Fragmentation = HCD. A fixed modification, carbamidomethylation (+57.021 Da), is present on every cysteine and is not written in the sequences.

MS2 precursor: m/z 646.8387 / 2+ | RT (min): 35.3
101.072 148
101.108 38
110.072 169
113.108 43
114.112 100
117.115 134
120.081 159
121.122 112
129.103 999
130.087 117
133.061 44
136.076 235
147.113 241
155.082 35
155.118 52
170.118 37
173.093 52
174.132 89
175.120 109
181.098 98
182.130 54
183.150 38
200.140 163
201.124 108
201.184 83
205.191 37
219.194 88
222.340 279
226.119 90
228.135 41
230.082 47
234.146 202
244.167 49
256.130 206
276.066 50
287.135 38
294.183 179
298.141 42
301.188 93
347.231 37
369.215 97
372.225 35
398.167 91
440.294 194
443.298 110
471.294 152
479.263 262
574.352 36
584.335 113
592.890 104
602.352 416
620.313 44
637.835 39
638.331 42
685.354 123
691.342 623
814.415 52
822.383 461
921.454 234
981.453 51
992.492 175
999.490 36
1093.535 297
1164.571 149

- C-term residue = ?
  That is lysine (K).

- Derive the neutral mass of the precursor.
  The neutral mass is 1291.663 Da, from (m/z − 1.00728) × 2.

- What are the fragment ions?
  101.07 imm. Q, 101.11 a1, 120.08 imm. F, 129.10 y1-H2O, 130.09 y1-NH3, 147.11 y1, 155.08 int(AT-H2O), 173.09 int(AT), 182.13 b2-H2O, 200.14 b2, 294.18 y2, 301.19 b3, 372.23 b4, 398.17 int(PDGQ), 443.30 a5, 471.29 b5, 479.26 y4, 637.84 prec-H2O(2+), 638.33 prec-NH3(2+), 691.34 y6, 814.42 b8, 822.38 y7, 921.45 y8, 992.49 y9, 999.49 b10, 1093.54 y10, 1164.57 y11

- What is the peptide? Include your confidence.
  KATAVMPDGQFK
Chance of being right: 0.99

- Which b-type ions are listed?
  b2, b3, b4, b5, b8 and b10.

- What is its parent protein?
  Peroxiredoxin-1 (PRDX1, Q06830), residues 16 to 27.